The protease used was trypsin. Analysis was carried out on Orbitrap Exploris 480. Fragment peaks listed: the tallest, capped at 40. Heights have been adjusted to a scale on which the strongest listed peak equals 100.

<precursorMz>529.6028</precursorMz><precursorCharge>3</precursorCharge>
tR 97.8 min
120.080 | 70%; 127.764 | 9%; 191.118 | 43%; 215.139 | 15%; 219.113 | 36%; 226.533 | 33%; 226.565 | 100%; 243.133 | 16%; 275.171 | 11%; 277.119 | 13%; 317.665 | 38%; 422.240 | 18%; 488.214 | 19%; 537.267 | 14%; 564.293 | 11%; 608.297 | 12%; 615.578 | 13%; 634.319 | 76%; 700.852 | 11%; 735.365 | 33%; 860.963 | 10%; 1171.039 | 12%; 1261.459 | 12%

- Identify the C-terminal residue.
  The residue is lysine (K).

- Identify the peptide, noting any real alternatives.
  1. AFIEFMLTPDFQK (secure, 99%)

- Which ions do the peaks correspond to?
  275.171: y_2+; 422.240: y_3+; 537.267: y_4+; 634.319: y_5+; 317.665: y_5++; 735.365: y_6+; 219.113: b_2+; 191.118: a_2+; 215.139: internal LT; 243.133: internal IE; 277.119: internal EF; 488.214: internal PDFQ; 120.080: immonium F

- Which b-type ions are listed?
  b2.

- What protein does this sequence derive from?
  Thiamine ABC transporter substrate-binding protein (ENU12_00340, A0A7V4CLC8, Fervidobacterium pennivorans), residues 262 to 274; number of other genes with the same peptide: 2.